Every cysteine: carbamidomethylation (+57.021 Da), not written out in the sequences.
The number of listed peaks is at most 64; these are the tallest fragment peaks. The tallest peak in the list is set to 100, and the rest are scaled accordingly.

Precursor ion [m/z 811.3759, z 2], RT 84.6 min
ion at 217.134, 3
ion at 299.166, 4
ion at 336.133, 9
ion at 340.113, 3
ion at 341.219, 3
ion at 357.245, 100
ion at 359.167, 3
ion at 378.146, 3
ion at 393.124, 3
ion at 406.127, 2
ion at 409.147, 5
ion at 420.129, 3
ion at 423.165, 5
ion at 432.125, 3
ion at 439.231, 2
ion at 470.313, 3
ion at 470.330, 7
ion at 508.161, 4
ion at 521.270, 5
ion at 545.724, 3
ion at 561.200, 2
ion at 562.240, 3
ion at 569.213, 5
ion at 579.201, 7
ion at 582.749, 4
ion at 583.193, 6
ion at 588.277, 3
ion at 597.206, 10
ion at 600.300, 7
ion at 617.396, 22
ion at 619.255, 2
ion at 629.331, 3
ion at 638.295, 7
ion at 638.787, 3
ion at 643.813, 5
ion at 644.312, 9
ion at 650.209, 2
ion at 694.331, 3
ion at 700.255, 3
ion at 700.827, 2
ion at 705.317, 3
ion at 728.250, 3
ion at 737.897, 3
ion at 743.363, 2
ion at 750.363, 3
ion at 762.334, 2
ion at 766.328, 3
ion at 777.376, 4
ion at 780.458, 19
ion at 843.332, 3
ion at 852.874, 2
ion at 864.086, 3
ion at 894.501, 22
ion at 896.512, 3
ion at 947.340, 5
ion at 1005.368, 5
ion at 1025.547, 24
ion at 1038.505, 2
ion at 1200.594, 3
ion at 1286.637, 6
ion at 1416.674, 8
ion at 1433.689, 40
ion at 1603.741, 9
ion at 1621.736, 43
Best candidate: none found

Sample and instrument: The protein sample was treated with trypsin for digestion.